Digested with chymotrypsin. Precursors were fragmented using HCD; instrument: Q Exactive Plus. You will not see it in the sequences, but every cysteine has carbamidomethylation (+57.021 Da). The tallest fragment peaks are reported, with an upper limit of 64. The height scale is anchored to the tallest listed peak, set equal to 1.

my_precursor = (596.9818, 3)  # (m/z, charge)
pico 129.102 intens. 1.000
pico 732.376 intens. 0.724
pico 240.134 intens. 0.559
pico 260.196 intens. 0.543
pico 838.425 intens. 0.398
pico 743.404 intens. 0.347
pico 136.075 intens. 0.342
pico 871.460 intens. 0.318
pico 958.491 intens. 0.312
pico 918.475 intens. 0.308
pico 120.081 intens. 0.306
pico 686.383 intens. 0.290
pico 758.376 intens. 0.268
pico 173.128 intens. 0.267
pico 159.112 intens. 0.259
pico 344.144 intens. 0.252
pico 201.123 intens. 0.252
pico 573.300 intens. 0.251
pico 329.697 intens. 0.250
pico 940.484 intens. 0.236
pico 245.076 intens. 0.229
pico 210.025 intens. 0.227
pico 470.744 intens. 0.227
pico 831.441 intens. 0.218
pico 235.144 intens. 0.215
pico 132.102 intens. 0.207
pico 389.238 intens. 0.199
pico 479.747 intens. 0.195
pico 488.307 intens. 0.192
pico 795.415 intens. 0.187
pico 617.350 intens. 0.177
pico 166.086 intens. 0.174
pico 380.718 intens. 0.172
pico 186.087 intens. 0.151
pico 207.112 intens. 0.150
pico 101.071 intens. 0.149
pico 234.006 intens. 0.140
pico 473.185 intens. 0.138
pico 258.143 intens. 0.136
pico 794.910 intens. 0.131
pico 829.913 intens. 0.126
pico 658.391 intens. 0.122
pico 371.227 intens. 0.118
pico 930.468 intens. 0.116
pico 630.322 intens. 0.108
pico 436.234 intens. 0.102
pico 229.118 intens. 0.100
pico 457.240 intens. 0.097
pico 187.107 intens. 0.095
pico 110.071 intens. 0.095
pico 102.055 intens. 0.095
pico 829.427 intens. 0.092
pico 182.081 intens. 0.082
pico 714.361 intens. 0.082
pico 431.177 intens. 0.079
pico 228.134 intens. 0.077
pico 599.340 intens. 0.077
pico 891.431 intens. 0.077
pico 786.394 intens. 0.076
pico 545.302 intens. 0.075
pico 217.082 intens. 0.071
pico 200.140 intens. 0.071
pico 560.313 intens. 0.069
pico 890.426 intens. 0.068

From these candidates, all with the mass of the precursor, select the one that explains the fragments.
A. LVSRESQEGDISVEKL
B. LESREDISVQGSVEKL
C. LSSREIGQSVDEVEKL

It's C: LSSREIGQSVDEVEKL. Per candidate, the matched b and y ions number 6 for A, 8 for B and 19 for C.

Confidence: firm, 99%
Annotation: 132.102 y1+ | 260.196 y2+ | 389.238 y3+ | 488.307 y4+ | 617.350 y5+ | 732.376 y6+ | 831.441 y7+ | 918.475 y8+ | 794.910 y14++ | 838.425 y15++ | 201.123 b2+ | 573.300 b5+ | 686.383 b6+ | 743.404 b7+ | 871.460 b8+ | 436.234 b8++ | 958.491 b9+ | 479.747 b9++ | 829.427 b15++ | 371.227 y3-H2O+ | 599.340 y5-H2O+ | 714.361 y6-H2O+ | 786.394 y14-NH3++ | 829.913 y15-NH3++ | 940.484 b9-H2O+ | 470.744 b9-H2O++ | 173.128 a2+ | 545.302 a5+ | 658.391 a6+ | 159.112 internal-SV-CO | 186.087 internal-GQ | 187.107 internal-SV | 217.082 internal-DE-CO | 229.118 internal-EV | 240.134 internal-EK-H2O | 245.076 internal-DE | 258.143 internal-EK | 344.144 internal-VDE | 431.177 internal-SVDE | 473.185 internal-DEVE | 101.071 Q immonium | 102.055 E immonium | 795.415 y14++ 13C